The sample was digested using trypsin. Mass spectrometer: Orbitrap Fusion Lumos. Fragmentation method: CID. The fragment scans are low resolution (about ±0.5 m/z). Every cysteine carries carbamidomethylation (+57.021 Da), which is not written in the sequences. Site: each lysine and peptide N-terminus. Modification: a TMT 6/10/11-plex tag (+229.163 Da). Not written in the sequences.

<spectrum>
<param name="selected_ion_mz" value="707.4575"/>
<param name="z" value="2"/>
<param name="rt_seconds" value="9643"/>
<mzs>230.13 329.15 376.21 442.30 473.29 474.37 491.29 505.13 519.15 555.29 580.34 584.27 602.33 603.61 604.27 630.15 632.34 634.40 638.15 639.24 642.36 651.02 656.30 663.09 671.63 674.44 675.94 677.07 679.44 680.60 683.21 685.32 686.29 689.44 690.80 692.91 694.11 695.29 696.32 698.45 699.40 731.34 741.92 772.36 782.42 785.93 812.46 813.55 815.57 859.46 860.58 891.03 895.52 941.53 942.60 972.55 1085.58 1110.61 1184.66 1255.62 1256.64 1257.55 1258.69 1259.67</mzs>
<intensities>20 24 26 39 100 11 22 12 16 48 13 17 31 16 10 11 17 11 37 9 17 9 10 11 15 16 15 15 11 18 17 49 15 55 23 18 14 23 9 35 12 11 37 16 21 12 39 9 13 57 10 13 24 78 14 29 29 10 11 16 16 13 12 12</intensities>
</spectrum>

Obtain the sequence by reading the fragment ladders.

A precursor at m/z 707.4575 with charge 2+ means a neutral mass of 1412.900 Da.

y series read C-terminus first; origin at water plus a proton (19.018):
y1 376.21: +357.19 = K(+229.16)
y2 473.29: +97.08 = P
y3 602.33: +129.04 = E
y5 772.36: +170.03 = a gap that fits A + V, or G + L/I (order open)
y6 859.46: +87.10 = S
y7 972.55: +113.09 = L/I
y8 1085.58: +113.03 = L/I
Intact peptide (MH+) less the final y ion: 328.33 = V with the terminal +229.16

We read the b series from the N-terminus, starting from a proton (1.007):
b1 329.15: +328.14 = V with the terminal +229.16
b2 442.30: +113.15 = L/I
b3 555.29: +112.99 = L/I
b4 642.36: +87.07 = S
b6 812.46: +170.10 = a gap that fits A + V, or G + L/I (order open)
b7 941.53: +129.07 = E
From: last b ion; to: whole peptide (MH+ - H2O); difference: 454.37 = a gap that fits K(+229.16) + P (order open)

Together the steps give VLLS[170.10 Da]EPK, with each open stretch written as its mass. L stands for leucine or isoleucine, which have the same mass.

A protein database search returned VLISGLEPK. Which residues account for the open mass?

- GL: calculated 170.106, observed 170.10
Its calculated mass is 1412.901 Da, and the precursor gives 1412.900.

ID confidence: very high, 99%
Explained peaks:
y1 376.21
y2 473.29
y3 602.33
y5 772.36
y6 859.46
y7 972.55
y8 1085.58
b1 329.15
b2 442.30
b3 555.29
b4 642.36
b6 812.46
b7 941.53
y3-H2O 584.27
parent-H2O^2 698.45
y2 13C 474.37
b6 13C 813.55
y6 13C 860.58
b7 13C 942.60